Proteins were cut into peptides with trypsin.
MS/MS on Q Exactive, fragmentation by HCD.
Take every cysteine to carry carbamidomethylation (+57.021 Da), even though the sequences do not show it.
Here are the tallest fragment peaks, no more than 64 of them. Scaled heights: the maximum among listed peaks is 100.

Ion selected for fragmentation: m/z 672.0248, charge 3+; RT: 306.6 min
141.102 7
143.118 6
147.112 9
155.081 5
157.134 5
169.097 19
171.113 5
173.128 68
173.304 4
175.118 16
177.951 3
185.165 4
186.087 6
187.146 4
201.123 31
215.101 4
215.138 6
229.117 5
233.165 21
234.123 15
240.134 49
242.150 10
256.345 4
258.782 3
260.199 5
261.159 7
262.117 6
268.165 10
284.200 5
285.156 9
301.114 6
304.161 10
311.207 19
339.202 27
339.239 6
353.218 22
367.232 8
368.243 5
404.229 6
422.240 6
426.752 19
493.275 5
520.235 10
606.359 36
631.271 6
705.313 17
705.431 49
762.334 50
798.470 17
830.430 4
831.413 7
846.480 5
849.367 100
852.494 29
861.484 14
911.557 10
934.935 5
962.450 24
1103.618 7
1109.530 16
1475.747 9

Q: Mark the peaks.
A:
173.128  a(2)
175.118  y(1)
201.123  b(2)
240.134  int. PAA
242.150  int. AAV
268.165  int. VPA
304.161  y(2)
339.202  int. VPAA
367.232  int. VPGI
422.240  b(5)-H2O
493.275  int. PAAVPG
520.235  y(4)
631.271  y(5)-NH3
705.313  y(6)
762.334  y(7)
849.367  y(8)
962.450  y(9)
1475.747  y(14)

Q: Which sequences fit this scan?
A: TVPAAVPGIVFLSGGQSEER 99%

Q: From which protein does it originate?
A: Fructose-bisphosphate aldolase (TRIADDRAFT_38271, B3S803, Trichoplax adhaerens), residues 257 to 276.

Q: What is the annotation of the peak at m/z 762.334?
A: At m/z 762.334: y(7), corresponding to the last 7 residues (GGQSEER), charge 1+.